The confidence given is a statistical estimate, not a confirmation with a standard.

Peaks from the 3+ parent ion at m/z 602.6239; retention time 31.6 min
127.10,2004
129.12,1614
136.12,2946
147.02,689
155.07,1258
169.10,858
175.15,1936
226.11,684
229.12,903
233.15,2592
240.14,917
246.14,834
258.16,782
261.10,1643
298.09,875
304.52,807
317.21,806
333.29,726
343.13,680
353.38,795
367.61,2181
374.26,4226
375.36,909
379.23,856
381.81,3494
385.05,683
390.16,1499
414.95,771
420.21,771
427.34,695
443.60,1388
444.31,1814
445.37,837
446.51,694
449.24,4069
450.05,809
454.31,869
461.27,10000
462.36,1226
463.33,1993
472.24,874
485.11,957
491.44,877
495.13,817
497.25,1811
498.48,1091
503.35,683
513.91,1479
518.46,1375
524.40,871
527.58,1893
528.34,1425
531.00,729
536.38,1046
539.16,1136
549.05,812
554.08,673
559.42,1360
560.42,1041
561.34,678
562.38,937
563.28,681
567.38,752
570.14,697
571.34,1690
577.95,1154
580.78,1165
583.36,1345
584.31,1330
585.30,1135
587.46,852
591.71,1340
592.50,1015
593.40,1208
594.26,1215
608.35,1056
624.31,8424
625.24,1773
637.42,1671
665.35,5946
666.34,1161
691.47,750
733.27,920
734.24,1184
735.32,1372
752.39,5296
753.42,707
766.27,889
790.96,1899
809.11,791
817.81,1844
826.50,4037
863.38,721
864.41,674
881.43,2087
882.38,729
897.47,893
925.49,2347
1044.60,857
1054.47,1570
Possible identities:
- GPADRPAPYEQYSGAAR, 99%
Calculated mass: 1804.8493 Da; Mass error: +0.3 ppm; Observed mass: 1804.850 Da; Residues the ladder does not order: G1-P2, D4-R5
Fragment assignments: y1 175.15 | y2 246.14 | y3 317.21 | y4 374.26 | y5 461.27 | y6 624.31 | y7 752.39 | y8 881.43 | y10++ 571.34 | y14++ 790.96 | y15++ 826.50 | b2 155.07 | b3 226.11 | b5 497.25 | b6 594.26 | b7 665.35 | b7++ 333.29 | b8++ 381.81 | b9 925.49 | b9++ 463.33 | b10 1054.47 | b11++ 591.71 | y2-NH3 229.12 | y7-NH3 735.32 | y8-H2O 863.38 | a2 127.10 | Imm-Y 136.12 | y4 isotope 375.36 | y5 isotope 462.36 | y6 isotope 625.24 | b7 isotope 666.34 | y7 isotope 753.42 | y8 isotope 882.38

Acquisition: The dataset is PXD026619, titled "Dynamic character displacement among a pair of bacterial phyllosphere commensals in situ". The study covers Rhizobium sp. Leaf68 and Sphingomonas sp. Leaf257. Proteins were digested with trypsin. Mass spectrometer: Orbitrap Fusion. Fragmentation method: HCD. MS2 resolution: low (0.5 m/z tolerance).